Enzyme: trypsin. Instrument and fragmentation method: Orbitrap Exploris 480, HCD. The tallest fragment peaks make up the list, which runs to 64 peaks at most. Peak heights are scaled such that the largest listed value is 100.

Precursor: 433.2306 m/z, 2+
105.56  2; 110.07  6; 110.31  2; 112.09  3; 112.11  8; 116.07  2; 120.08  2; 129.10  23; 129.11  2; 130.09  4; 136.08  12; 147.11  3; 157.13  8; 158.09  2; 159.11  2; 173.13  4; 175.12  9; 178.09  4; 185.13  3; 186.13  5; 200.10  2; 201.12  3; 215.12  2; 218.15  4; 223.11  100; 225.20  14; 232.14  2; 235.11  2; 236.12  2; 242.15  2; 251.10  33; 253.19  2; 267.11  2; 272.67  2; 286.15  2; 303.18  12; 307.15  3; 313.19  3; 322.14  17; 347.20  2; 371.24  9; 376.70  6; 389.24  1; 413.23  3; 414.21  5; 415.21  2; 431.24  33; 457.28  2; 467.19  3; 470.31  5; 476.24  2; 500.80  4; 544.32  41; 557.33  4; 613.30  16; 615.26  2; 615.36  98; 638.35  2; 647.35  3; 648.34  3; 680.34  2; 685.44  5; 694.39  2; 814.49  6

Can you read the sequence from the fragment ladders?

The precursor has m/z 433.2306 and charge 2+, which gives a neutral mass of 864.447 Da.

y fragments, read from the C-terminus, starting with one water and one proton (19.018):
y1 175.12: +156.10 = R
y2 232.14: +57.02 = G
y3 303.18: +71.04 = A
y4 431.24: +128.06 = Q
y5 544.32: +113.08 = L/I
y6 615.36: +71.04 = A
From the last y ion up to MH+: 250.09 = maybe C + F, or S + Y; order not shown

b-ion series, N-terminus onward, starting at 1.007 (a proton):
b2 251.10: +250.09 = maybe C + F, or S + Y; order not shown
b3 322.14: +71.04 = A

What the steps support is {250.09}ALQAGR; they leave the rest open. Mass does not tell L from I, so L stands for either.

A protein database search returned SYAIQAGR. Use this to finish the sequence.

Gap 250.09 -> SY (250.095)
Total: 864.445 Da calculated, 864.447 Da from the precursor.

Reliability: very strong
Marked peaks: 112.09 Imm-R-NH3, 129.11 Imm-R, 136.08 Imm-Y, 157.13 int. AI-CO, 158.09 y1-NH3, 175.12 y1, 185.13 int. AI, 200.10 int. QA, 215.12 y2-NH3, 223.11 a2, 232.14 y2, 235.11 int. YA, 242.15 int. IQ, 251.10 b2, 272.67 y5^2, 286.15 y3-NH3, 303.18 y3, 313.19 int. AIQ, 322.14 b3, 413.23 y4-H2O, 414.21 y4-NH3, 431.24 y4, 544.32 y5, 615.36 y6
Further peaks fit a co-eluting peptide: GKISVESKVPVR, charge 3, m/z 433.60; its peaks: 186.13 b2, 371.24 y3, 470.31 y4, 685.44 y6, 814.49 y7